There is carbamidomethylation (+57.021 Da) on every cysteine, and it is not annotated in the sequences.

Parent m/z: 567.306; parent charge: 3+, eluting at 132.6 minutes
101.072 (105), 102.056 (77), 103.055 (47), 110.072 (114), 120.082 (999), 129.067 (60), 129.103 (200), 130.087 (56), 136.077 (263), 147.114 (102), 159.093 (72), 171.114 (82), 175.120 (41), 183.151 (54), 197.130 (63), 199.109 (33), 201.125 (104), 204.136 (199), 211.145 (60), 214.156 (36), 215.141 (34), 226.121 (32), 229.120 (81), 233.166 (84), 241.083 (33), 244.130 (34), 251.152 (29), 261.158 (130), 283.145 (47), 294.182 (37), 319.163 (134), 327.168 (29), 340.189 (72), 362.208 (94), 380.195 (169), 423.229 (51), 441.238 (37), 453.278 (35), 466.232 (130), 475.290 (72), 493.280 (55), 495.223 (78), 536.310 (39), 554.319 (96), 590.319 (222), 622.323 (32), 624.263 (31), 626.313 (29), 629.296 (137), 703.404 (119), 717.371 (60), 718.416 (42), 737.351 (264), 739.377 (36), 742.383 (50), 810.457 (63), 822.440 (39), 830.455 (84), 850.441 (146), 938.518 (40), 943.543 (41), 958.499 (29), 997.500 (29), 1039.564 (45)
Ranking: {"IEHIEDIFIDLTNK": "secure, 99%"}
Modifications: none | Share of listed intensity explained: 55% | Backbone bonds with an ion: 11 of 13 | Organism: Candida albicans | Precursor neutral mass: 1698.896 Da
Assignments:
immonium F	120.082
b6	737.351
y5	590.319
y1-H2O	129.103
b3	380.195
b7	850.441
y2	261.158
y6	703.404
immonium H	110.072
internal-DI-CO	201.125
y1	147.114
y3	362.208
internal-DI	229.120
internal-HIED	495.223
immonium E	102.056
y4	475.290
y1-NH3	130.087
b4	493.280
a7	822.440
a2	215.141
y2-NH3	244.130
b5	622.323
internal-HI	251.152
b8	997.500
Probable second peptide in the scan: IPIETFQELYFDGK/3 at m/z 567.29, with y2 204.136, b2 211.145, y3 319.163, y4 466.232, b5 554.319, y5 629.296, y6 742.383, b8 958.499

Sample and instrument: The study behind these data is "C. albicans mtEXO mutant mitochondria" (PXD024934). Sample species: Candida albicans. Recorded for this sample: material: isolated mitochondria; extract: FASP trypsin digest. The proteins had been digested by trypsin. Acquired on LTQ Orbitrap Elite with HCD.